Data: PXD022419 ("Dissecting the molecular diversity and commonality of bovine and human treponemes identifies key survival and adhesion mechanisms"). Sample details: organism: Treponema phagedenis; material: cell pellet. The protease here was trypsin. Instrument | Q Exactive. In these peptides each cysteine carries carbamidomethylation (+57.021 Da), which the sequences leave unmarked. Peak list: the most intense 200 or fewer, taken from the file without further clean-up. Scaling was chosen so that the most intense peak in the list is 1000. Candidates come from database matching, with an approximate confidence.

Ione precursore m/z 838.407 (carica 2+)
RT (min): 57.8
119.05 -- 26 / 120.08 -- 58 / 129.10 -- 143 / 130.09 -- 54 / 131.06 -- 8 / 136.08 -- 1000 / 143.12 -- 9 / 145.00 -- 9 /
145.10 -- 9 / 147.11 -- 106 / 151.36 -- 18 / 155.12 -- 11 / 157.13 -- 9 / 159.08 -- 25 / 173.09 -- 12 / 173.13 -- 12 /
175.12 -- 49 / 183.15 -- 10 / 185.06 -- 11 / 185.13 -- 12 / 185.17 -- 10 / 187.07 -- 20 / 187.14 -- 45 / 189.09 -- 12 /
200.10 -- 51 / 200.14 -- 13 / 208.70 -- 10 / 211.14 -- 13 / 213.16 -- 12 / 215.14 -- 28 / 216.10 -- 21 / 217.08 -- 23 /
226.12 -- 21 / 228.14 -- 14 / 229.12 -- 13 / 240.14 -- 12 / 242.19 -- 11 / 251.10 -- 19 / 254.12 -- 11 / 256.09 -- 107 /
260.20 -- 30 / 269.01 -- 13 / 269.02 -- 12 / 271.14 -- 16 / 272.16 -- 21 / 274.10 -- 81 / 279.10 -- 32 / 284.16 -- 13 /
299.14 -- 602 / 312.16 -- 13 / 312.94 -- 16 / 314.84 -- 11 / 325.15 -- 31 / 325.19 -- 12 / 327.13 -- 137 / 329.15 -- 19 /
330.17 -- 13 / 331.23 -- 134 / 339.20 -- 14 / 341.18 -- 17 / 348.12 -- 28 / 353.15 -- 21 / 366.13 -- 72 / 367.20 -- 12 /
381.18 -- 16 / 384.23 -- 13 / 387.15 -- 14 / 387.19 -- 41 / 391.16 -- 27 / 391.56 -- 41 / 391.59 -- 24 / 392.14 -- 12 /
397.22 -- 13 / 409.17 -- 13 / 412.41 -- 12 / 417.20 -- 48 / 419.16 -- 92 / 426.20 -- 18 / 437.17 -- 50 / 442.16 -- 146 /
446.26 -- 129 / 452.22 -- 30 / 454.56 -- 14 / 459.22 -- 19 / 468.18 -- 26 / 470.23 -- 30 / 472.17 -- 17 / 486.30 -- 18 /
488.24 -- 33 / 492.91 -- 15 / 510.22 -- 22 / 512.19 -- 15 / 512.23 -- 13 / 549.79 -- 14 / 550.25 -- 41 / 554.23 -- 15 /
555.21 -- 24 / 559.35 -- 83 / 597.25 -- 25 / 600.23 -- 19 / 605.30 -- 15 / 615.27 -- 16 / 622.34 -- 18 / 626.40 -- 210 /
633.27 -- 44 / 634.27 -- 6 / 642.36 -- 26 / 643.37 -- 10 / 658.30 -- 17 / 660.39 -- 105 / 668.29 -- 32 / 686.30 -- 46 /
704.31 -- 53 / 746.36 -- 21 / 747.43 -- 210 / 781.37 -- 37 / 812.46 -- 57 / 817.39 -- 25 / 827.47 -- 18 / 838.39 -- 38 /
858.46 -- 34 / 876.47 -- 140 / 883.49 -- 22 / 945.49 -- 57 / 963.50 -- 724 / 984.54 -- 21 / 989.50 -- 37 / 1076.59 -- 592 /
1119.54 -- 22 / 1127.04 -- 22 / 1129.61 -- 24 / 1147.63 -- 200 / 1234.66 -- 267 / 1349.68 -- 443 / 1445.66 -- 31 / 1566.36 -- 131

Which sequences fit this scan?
{"YYDSALSESTLDALK": 0.99}

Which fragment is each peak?
129.10,y1-H2O
130.09,y1-NH3
136.08,imm. Y
147.11,y1
157.13,internal-AL-CO
159.08,internal-SA
185.13,internal-AL
187.07,internal-DA
187.14,internal-TL-CO
189.09,internal-ST
215.14,internal-TL
217.08,internal-SE
229.12,internal-LD
242.19,y2-H2O
251.10,internal-YD-CO
256.09,internal-DSA-H2O
260.20,y2
272.16,internal-SAL
274.10,internal-DSA
279.10,internal-YD
299.14,a2
312.16,internal-LSE-H2O
327.13,b2
330.17,internal-LSE
331.23,y3
348.12,internal-YDS-H2O
366.13,internal-YDS
387.19,internal-DSAL
417.20,internal-LSES
437.17,internal-YDSA
442.16,b3
446.26,y4
559.35,y5
600.23,b5
660.39,y6
747.43,y7
858.46,y8-H2O
876.47,y8
945.49,y9-H2O
963.50,y9
1076.59,y10
1129.61,y11-H2O
1147.63,y11
1234.66,y12
1349.68,y13